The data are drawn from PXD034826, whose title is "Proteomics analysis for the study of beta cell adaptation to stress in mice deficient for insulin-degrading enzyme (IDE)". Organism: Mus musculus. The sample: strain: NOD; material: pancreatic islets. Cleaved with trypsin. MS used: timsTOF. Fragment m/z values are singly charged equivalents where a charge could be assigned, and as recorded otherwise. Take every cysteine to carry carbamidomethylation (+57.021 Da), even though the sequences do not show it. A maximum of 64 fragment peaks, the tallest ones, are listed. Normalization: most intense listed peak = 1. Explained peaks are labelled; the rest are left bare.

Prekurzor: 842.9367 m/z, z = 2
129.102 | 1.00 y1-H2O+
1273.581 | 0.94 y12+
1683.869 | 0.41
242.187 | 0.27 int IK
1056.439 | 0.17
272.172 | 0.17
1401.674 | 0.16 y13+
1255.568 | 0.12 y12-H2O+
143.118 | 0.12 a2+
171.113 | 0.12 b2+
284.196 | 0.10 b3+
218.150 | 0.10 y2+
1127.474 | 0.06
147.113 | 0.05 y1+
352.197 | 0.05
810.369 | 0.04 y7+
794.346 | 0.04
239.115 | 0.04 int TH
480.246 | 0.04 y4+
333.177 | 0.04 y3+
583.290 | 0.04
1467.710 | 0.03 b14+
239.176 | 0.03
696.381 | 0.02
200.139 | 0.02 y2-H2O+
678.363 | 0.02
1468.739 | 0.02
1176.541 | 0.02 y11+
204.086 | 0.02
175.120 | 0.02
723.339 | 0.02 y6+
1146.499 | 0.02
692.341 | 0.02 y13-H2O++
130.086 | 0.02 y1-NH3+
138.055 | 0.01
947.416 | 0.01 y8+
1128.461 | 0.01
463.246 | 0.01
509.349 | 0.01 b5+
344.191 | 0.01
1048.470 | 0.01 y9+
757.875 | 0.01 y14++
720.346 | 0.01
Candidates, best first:
1. GIIKPGATHSNEFDAK [99%]
Chemical formula: C74H117N21O24
Monoisotopic mass: 1683.8580 Da
Mass error: +0.5 ppm
Bonds covered: 12 of 15
Protein: Inactive pancreatic lipase-related protein 1 (Pnliprp1, Q5BKQ4)
Taxon: Mus musculus
Precursor neutral mass: 1683.859 Da
Residues whose order the peaks leave open: G1-I2, G6-A7, N11-E12